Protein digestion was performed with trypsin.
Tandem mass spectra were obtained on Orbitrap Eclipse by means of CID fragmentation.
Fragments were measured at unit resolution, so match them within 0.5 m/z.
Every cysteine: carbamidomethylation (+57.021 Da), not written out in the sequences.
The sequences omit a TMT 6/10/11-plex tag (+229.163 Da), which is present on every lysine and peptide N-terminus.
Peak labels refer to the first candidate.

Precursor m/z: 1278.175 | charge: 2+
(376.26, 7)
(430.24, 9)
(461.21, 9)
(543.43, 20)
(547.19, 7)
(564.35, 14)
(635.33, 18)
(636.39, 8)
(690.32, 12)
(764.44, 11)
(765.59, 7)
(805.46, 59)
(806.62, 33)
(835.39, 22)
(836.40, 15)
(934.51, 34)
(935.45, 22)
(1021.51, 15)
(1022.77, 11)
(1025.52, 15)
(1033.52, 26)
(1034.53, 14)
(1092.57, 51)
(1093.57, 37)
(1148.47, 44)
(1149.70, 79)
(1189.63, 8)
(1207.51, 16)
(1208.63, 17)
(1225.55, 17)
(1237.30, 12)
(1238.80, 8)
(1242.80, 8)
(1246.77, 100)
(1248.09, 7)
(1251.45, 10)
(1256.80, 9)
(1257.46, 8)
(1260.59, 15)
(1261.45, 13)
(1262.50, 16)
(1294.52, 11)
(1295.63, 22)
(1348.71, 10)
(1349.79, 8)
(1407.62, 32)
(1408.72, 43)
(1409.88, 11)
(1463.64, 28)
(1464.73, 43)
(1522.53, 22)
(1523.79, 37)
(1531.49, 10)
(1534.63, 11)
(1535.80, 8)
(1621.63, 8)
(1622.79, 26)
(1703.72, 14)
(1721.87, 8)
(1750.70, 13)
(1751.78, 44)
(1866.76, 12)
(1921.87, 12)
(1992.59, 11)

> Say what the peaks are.
376.26 [y1], 564.35 [y3], 635.33 [y4], 764.44 [y5], 835.39 [y6], 1021.51 [y8], 1092.57 [y9], 1207.51 [y10], 1294.52 [y11], 1407.62 [y12], 1522.53 [y13], 1750.70 [y15], 430.24 [b2], 543.43 [b3], 690.32 [b4], 805.46 [b5], 1033.52 [b7], 1148.47 [b8], 1348.71 [b10], 1463.64 [b11], 1534.63 [b12], 547.19 [y3-NH3], 1189.63 [y10-H2O], 934.51 [y7 or b6], 1621.63 [b13 or y14], 636.39 [y4 isotope], 765.59 [y5 isotope], 806.62 [b5 isotope], 836.40 [y6 isotope], 1034.53 [b7 isotope], 1093.57 [y9 isotope], 1349.79 [b10 isotope], 1535.80 [b12 isotope]

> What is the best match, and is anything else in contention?
SLIFDEVDLSDASVAEASTK, 99%

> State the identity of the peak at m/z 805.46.
For m/z 805.46, the assignment is b5: the first 5 residues (SLIFD), charge 1+.

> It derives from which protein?
Diacylglycerol kinase eta (Dgkh, D3YXJ0), residues 99 to 118.